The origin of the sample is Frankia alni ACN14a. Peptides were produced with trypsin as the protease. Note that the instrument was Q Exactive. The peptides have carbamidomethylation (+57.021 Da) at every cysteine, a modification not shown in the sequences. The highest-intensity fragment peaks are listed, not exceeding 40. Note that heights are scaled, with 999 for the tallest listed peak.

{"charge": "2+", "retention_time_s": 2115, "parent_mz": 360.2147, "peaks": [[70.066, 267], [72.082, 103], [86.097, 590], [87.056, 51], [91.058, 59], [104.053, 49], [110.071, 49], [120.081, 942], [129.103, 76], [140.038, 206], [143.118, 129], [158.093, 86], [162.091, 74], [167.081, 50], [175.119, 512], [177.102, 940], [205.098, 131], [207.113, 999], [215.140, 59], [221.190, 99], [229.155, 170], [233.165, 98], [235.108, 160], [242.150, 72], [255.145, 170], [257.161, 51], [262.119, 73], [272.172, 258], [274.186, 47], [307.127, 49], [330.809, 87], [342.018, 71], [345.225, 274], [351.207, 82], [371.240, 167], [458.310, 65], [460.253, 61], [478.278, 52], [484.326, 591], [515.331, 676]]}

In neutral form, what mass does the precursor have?
The m/z less the proton mass (1.00728), all multiplied by 2, is 718.415 Da.

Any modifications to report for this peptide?
No reportable modification.

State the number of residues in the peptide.
A total of 7 residues.

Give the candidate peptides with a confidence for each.
#1 GFGIAVR (near certain)

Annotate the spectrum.
120.081: imm. F
177.102: a2
515.331: y5
86.097: imm. L/I
175.119: y1
345.225: y3
205.098: b2
72.082: imm. V
158.093: y1-NH3
351.207: precursor-H2O++
262.119: b3
242.150: GIA internal
458.310: y4
257.161: y2-NH3
274.186: y2

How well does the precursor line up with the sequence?
+3.1 ppm, based on a calculated m/z of 360.2136.

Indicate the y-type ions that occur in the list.
y1, y2, y3, y4 and y5.

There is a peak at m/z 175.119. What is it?
The annotation at m/z 175.119 is y1, which stands for the last residue (R), charge 1+.